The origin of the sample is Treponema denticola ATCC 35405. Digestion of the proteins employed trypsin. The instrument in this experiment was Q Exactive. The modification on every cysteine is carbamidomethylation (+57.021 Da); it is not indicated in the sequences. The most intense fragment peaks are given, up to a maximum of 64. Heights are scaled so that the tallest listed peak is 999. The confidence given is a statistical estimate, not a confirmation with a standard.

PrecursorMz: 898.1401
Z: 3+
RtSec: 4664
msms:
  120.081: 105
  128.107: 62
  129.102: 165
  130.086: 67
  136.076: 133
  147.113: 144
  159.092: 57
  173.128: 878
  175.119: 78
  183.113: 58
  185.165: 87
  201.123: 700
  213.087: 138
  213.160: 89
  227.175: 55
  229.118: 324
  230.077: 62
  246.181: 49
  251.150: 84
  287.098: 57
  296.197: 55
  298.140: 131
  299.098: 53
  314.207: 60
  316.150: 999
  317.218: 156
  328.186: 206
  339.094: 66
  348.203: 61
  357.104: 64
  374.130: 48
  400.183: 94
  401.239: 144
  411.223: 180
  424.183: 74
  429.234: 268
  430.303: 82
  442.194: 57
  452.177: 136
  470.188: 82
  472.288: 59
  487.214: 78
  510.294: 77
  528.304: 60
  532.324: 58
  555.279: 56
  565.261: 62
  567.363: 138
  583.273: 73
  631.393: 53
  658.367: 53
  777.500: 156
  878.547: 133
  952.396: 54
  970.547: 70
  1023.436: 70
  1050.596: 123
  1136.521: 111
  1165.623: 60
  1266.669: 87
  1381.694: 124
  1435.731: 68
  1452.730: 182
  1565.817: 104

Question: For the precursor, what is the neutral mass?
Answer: 2691.398 Da, i.e. (m/z − 1.00728) × 3.

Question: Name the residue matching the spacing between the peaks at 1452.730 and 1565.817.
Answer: Gap of 113.087 observed, consistent with residue mass 113.084 for leucine or isoleucine (L/I).

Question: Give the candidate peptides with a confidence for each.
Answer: TVDLVLGNDSLLADTDGDTPLHIAVK - 99%

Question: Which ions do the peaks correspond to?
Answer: 129.102 y1-18, 130.086 y1-17, 147.113 y1, 173.128 a2, 183.113 b2-18, 185.165 internal LV-28, 201.123 b2, 213.160 internal LV, 227.175 internal LL, 229.118 internal DL, 230.077 internal ND, 246.181 y2, 251.150 internal LH, 287.098 internal GND, 296.197 internal SLL-18, 298.140 b3-18, 314.207 internal SLL, 316.150 b3, 317.218 y3, 328.186 internal VDL, 348.203 internal PLH, 374.130 internal GNDS, 400.183 internal LGND, 401.239 a4, 411.223 b4-18, 429.234 b4, 430.303 y4, 510.294 b5-18, 528.304 b5, 532.324 internal PLHIA, 567.363 y5, 631.393 internal PLHIAV, 777.500 y7, 878.547 y8, 1050.596 y10, 1165.623 y11, 1266.669 y12, 1381.694 y13, 1452.730 y14, 1565.817 y15

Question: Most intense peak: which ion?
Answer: Assignment for m/z 316.150: b3, i.e. the first 3 residues (TVD), charge 1+.